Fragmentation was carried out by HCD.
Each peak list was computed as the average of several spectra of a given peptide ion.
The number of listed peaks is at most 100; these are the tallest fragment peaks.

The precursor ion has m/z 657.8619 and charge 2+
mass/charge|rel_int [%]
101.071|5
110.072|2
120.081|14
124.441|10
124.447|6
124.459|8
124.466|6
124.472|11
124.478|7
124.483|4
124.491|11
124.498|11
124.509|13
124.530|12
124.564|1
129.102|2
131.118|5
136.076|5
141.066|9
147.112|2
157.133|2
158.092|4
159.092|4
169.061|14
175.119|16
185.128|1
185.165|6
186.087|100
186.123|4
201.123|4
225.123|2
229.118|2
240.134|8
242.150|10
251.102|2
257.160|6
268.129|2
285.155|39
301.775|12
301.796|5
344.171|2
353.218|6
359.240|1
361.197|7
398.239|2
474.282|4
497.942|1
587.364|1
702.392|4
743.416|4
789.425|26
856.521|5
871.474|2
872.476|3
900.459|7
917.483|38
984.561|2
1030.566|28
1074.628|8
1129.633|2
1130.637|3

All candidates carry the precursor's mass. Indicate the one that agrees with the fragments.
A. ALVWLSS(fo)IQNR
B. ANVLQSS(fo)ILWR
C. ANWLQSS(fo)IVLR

B, which is ANVLQSS(fo)ILWR.

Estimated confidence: 95%
Assigned peaks: 101.071 imm(Q), 158.092 a2, 159.092 imm(W), 169.061 b2-NH3, 175.119 y1, 186.087 b2, 201.123 S(fo)I-CO internal, 229.118 S(fo)I internal, 242.150 LQ internal, 257.160 a3, 268.129 b3-NH3, 285.155 b3, 344.171 y2-NH3, 361.197 y2, 398.239 b4, 474.282 y3, 587.364 y4, 702.392 y5, 789.425 y6, 900.459 y7-NH3, 917.483 y7, 1030.566 y8, 1129.633 y9